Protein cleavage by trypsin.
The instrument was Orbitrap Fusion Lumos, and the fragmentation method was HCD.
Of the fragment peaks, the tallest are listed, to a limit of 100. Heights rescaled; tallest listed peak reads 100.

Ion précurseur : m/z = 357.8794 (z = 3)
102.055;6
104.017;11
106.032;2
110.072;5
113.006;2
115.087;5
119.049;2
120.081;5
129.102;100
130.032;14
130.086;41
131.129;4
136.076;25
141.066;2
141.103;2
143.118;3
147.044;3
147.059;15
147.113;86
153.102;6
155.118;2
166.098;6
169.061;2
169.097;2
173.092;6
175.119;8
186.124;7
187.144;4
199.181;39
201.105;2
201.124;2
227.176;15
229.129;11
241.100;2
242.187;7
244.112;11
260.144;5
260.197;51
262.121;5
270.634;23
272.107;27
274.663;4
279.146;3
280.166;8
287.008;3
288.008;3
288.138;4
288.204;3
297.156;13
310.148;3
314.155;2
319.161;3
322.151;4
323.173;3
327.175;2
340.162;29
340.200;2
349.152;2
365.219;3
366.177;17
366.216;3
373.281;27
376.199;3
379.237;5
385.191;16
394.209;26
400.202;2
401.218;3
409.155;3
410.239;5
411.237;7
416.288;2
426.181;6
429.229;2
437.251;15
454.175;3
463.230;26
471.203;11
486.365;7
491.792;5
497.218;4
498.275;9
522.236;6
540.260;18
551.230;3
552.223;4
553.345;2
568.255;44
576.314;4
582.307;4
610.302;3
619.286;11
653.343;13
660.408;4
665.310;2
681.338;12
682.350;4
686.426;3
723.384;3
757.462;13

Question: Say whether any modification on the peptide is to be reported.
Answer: Yes, this peptide carries propionamide on C5.

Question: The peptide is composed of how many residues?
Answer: The peptide has 9 residues.

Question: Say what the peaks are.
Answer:
ion	m/z
y1 +K	147.113
y2 +I	260.197
y3 +I	373.281
y3++	187.144
y4 +I	486.365
y5 +C[Propionamide]	660.408
y6 +P	757.462
y6++	379.237
y1-H2O	129.102
y1-NH3	130.086
y2-H2O	242.187
b2-H2O	169.061
b3-H2O	297.156
b4-H2O	394.209
b5-H2O	568.255
b6-H2O	681.338
a1	102.055
internal-PC[Propionamide]I	385.191
internal-KPC[Propionamide]	400.202
internal-PC[Propionamide]II	498.275

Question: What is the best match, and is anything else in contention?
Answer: EGKPC[Propionamide]IIIK (90%)